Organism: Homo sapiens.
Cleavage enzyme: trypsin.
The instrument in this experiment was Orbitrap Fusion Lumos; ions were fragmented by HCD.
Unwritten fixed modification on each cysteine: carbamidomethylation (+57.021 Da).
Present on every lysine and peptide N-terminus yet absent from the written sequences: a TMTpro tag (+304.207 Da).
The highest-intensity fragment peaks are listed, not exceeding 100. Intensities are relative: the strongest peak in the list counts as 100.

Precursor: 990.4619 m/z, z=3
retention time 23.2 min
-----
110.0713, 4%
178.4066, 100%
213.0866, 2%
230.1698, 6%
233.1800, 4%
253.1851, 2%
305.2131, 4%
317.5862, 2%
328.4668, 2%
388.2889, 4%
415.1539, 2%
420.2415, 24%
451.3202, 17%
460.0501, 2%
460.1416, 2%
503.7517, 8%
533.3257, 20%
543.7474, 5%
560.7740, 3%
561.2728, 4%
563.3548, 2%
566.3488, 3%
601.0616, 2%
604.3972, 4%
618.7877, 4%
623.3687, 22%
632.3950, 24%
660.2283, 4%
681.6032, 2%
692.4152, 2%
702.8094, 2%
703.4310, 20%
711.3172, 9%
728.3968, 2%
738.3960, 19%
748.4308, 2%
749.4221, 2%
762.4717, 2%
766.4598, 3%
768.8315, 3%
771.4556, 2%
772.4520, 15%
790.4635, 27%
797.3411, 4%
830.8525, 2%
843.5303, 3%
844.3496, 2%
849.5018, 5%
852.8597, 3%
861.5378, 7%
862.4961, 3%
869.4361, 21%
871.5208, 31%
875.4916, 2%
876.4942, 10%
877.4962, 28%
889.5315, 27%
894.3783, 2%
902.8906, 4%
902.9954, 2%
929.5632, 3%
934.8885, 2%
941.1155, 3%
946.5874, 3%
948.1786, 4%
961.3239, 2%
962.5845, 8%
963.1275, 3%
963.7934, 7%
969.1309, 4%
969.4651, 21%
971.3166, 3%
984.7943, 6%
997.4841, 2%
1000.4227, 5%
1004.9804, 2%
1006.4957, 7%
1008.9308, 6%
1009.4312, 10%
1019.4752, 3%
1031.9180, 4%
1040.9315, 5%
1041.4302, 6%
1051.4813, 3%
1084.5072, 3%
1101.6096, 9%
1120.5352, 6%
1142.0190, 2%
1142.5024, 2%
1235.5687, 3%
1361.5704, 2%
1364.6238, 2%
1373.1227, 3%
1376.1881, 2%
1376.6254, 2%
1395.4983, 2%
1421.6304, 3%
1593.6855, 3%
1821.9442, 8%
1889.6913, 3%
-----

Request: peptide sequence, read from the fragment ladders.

The neutral mass of the precursor (m/z 990.4619, 3+) is 2968.364 Da.

With water plus a proton (19.018) as the starting point, the y ladder from the C-terminus reads:
y1 451.3202: +432.3024 = K(+304.21)
y2 566.3488: +115.0286 = D
y3 623.3687: +57.0199 = G
y4 738.3960: +115.0273 = D
y5 869.4361: +131.0401 = M
y6 1006.4957: +137.0596 = H
y7 1120.5352: +114.0395 = N
y8 1235.5687: +115.0335 = D
y ion 1421.6304: +186.0617 = tentatively W, or A + D, or E + G, order unknown
y ion 1593.6855: +172.0551 = tentatively D + G, order unknown
Subtracting the last y ion from MH+: 1375.69 = a gap, not read here

Series: b; read from: N-terminus; start: a proton (1.007):
b1 420.2415: +419.2342 = D with the terminal +304.21
b2 533.3257: +113.0842 = L/I
b3 632.3950: +99.0693 = V
b4 703.4310: +71.0360 = A
b5 790.4635: +87.0325 = S
b6 889.5315: +99.0680 = V
b8 1101.6096: +212.0781 = tentatively D + P, order unknown

b 1101.6096 plus y 1593.6855 differs from the neutral mass plus two protons by 275.08 = tentatively M(+15.99) + Q, order unknown

These steps get as far as DLVASV<212.0781><275.08><172.0551><186.0617>DNHMDGDK, leaving the gaps open. Mass does not tell L from I, so L stands for either.

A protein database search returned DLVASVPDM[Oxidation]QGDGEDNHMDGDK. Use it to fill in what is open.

PD weighs 212.080, for the gap of 212.0781.
M[Oxidation]Q weighs 275.094, for the gap of 275.08.
GD weighs 172.048, for the gap of 172.0551.
GE weighs 186.064, for the gap of 186.0617.
The whole peptide comes to 2968.368 Da, against 2968.364 measured.

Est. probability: 0.99
Assignments: immonium H 110.0713, int. PD 213.0866, cleaved tag 305.2131, b1 420.2415, y1 451.3202, y6²⁺ 503.7517, b2 533.3257, y7²⁺ 560.7740, y7²⁺ iso1 561.2728, y2 566.3488, a3 604.3972, y3 623.3687, b3 632.3950, int. PDM[Oxidation]QGD 660.2283, y10-NH3²⁺ 702.8094, b4 703.4310, y10²⁺ 711.3172, y4 738.3960, a5 762.4717, y11²⁺ 768.8315, b5-H2O 772.4520, b5 790.4635, y12²⁺ 797.3411, y13-NH3²⁺ 852.8597, a6 861.5378, y5 869.4361, b6-H2O 871.5208, b6 889.5315, y14-CH4SO²⁺ 902.8906, y14²⁺ 934.8885, prec-CH4SO³⁺ 969.1309, prec-NH3³⁺ 984.7943, y6 1006.4957, y16-CH4SO²⁺ 1008.9308, y16-CH4SO²⁺ iso1 1009.4312, y16-H2O²⁺ 1031.9180, y16²⁺ 1040.9315, y16²⁺ iso1 1041.4302, b8 1101.6096, y7 1120.5352, y8 1235.5687, y10 1421.6304, y12 1593.6855